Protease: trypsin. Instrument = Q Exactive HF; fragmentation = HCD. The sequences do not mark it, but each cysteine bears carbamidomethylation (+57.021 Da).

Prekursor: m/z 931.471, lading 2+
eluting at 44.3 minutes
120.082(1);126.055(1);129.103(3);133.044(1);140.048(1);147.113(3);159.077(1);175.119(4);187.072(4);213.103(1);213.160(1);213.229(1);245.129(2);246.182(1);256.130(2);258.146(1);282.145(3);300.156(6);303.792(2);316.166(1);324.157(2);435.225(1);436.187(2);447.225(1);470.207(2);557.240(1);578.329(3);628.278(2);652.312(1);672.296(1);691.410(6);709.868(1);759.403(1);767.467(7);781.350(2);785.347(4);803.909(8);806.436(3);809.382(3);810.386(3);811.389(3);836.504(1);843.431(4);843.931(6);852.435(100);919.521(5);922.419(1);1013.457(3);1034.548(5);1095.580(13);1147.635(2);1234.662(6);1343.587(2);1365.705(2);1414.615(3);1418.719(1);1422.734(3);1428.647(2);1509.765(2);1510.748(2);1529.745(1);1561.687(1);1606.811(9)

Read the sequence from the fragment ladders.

Neutral precursor mass: 1860.927 Da, from m/z 931.471 at charge 2+.

y ladder (C-terminus first), start = water + proton (19.018):
y1 175.119: +156.101 = R
y(n) 578.329: +403.210 = a gap, left open
y(n) 691.410: +113.081 = L/I
y(n) 806.436: +115.026 = D
y(n) 919.521: +113.085 = L/I
y(n) 1034.548: +115.027 = D
y(n) 1147.635: +113.087 = L/I
y(n) 1234.662: +87.027 = S
y(n) 1365.705: +131.043 = M
y(n) 1422.734: +57.029 = G
y(n) 1509.765: +87.031 = S
y(n) 1606.811: +97.046 = P
From: last y ion; to: whole peptide (MH+); difference: 255.12 = a gap, left open

b series, read from the N-terminus, beginning at a proton (1.007):
b2 159.077: +158.070 = a gap that fits A + S, or G + T (order open)
b3 256.130: +97.053 = P
b(n) 628.278: +372.148 = a gap consistent with W + W

Reading, N- to C-terminus: [158.070 Da]PPSGMSLDLDL[403.210 Da]R (unresolved stretches are given as masses). Each L may be isoleucine.

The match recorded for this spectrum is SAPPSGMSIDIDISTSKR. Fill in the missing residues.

SA weighs 158.069, for the gap of 158.070.
STSK weighs 403.207, for the gap of 403.210.
Its calculated mass is 1860.925 Da, and the precursor gives 1860.927.

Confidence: very high, 99%
Peak assignments:
b2	159.077
y1	175.119
b3	256.130
PPS internal	282.145
PPSGM internal	470.207
PPSGMS internal	557.240
y5	578.329
b7	628.278
y6	691.410
y15++	803.909
y7	806.436
b9-H2O	810.386
b9-H2O isotope	811.389
y16-H2O++	843.431
y16-NH3++	843.931
y16++	852.435
y8	919.521
y9	1034.548
y10	1147.635
y11	1234.662
y12	1365.705
y13	1422.734
y14	1509.765
y15	1606.811